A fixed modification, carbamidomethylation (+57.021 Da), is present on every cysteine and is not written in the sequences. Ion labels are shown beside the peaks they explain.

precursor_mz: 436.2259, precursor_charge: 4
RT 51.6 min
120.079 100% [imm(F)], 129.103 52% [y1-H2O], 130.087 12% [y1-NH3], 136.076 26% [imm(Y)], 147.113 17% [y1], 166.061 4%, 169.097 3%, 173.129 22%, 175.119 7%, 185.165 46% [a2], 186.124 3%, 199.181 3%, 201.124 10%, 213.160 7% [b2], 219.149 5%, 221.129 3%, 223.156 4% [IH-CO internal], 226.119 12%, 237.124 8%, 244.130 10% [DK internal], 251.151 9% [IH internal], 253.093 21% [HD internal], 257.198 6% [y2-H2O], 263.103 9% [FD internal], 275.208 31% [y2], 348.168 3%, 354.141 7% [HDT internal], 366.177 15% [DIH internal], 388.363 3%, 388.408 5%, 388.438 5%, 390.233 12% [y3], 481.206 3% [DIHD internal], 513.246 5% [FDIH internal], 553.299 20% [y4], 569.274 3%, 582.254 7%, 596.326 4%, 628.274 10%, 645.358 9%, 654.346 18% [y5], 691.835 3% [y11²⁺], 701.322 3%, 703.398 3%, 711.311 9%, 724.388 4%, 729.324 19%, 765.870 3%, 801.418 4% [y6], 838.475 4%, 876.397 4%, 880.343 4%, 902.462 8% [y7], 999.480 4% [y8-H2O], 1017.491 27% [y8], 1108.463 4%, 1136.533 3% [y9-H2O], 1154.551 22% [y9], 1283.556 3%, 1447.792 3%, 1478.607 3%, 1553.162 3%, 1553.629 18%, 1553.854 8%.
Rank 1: LVFDIHDTFTYDKK
Chance of being right: 99%
Modifications: none
Elemental formula: C82H120N18O24
Monoisotopic mass: 1740.8723 Da
Mass error: +1.3 ppm
Cleavages seen: 11 of 13
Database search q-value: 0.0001
Order taken from the database: L1-V2, D4-I5

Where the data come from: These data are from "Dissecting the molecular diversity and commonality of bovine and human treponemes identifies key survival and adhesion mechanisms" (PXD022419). The sample: organism: Treponema phagedenis; material: cell pellet. Proteolysis: trypsin. The measurements were made on Q Exactive.